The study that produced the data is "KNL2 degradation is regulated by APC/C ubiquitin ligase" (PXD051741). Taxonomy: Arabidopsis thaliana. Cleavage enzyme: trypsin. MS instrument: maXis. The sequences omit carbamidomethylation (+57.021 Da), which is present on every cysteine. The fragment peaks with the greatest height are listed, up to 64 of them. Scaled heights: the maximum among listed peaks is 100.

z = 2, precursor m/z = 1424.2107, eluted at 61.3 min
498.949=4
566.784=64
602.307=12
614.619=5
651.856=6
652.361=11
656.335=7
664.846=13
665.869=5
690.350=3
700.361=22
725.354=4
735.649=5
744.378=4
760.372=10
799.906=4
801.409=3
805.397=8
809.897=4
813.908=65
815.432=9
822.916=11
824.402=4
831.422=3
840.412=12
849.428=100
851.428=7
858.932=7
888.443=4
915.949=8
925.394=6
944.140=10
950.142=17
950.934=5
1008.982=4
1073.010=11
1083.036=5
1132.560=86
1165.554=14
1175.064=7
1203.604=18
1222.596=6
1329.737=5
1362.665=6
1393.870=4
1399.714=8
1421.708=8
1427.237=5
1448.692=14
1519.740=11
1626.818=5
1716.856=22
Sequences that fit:
1) VTVSLWQGETQVASGTAPFGGEIIDER - 90%
Modified residues: none
Calculated monoisotopic mass: 2846.4087 Da
Explained intensity: 30%
Observed mass: 2846.407 Da
Order not shown by the fragments: V1-Q11, S14-T16, P18-F19, G21-R27
What each peak is:
498.949=4 [?]
566.784=64 [?]
602.307=12 [?]
614.619=5 [?]
651.856=6 [?]
652.361=11 [?]
656.335=7 [?]
664.846=13 [?]
665.869=5 [?]
690.350=3 [?]
700.361=22 [?]
725.354=4 [?]
735.649=5 [?]
744.378=4 [?]
760.372=10 [y15++]
799.906=4 [?]
801.409=3 [y16-NH3++]
805.397=8 [?]
809.897=4 [y16++]
813.908=65 [?]
815.432=9 [?]
822.916=11 [?]
824.402=4 [?]
831.422=3 [y7]
840.412=12 [?]
849.428=100 [?]
851.428=7 [?]
858.932=7 [?]
888.443=4 [y8]
915.949=8 [y18-NH3++]
925.394=6 [?]
944.140=10 [?]
950.142=17 [?]
950.934=5 [?]
1008.982=4 [y20-NH3++]
1073.010=11 [y21-NH3++]
1083.036=5 [?]
1132.560=86 [y10]
1165.554=14 [y22-H2O++]
1175.064=7 [?]
1203.604=18 [y11]
1222.596=6 [y23-NH3++]
1329.737=5 [?]
1362.665=6 [?]
1393.870=4 [?]
1399.714=8 [b13]
1421.708=8 [?]
1427.237=5 [?]
1448.692=14 [y14]
1519.740=11 [y15]
1626.818=5 [b16-H2O]
1716.856=22 [?]